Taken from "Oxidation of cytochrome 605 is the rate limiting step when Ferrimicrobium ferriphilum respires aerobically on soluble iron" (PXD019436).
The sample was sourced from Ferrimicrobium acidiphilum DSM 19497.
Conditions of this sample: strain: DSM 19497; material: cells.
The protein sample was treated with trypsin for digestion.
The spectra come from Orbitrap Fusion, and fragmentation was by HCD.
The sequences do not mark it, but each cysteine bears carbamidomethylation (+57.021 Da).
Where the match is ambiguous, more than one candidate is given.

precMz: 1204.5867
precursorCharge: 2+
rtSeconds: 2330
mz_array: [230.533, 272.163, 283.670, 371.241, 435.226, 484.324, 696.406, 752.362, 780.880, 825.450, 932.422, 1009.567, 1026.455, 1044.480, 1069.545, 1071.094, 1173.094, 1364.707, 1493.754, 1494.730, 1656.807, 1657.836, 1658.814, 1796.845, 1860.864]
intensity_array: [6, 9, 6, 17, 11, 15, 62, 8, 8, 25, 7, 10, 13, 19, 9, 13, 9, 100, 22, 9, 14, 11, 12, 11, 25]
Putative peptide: TVAYLGM(ox)YEPEEAIEPDLPVR (confidence 0.99)
Mods: oxidation on M7
Elemental formula: C108H166N24O36S
Calculated mass: 2407.1617 Da
Share of listed intensity explained: 78%
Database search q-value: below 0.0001
Source protein: N-alpha-acetyl-L-2,4-diaminobutyric acid deacetylase (doeB, A0A0D8FQJ0)
Species: Ferrimicrobium acidiphilum
Order taken from the database: T1-A3, G6-M7, P10-E12, A13-I14, P16-D17, P19-R21
Marked peaks:
371.241,y3
484.324,y4
696.406,y6
825.450,y7
1009.567,y9
1364.707,y12
1493.754,y13
1656.807,y14
1860.864,y16
272.163,b3
435.226,b4
752.362,b7
1044.480,b9
1026.455,b9-H2O